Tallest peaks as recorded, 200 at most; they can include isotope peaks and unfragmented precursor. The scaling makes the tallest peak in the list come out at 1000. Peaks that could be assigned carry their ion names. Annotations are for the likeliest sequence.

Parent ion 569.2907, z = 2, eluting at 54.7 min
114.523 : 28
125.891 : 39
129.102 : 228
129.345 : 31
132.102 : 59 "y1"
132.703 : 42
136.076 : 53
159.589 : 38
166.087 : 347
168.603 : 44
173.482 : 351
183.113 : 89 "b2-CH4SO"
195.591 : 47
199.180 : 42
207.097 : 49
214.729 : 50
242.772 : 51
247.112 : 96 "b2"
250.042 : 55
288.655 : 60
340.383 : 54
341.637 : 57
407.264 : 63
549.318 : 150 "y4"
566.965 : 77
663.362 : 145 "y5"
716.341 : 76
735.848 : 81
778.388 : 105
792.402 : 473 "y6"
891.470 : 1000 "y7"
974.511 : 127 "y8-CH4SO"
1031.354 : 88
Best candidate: VM(ox)VENFRNL
ID confidence: 99%
Modifications: oxidation on M2; Precursor mass error: +1.8 ppm; Explained intensity: 50%; Bond coverage: 5 of 8; Protein: Zinc finger protein 226 (ZNF226, Q9NYT6); Protein positions: 36-44; Protein's organism: Homo sapiens

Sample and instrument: Taxonomy: Homo sapiens. Recorded for this sample: run type: fraction series; strain: SK-N-MC expressing HLA-A*02:01; material: cells; health: Ewing sarcoma; treatment: untreated; extract: HLA class I peptides (bb7.2 immunoprecipitation); fraction: 1. Data were acquired on peptides that had not been treated with a protease. Data acquired on Orbitrap Fusion.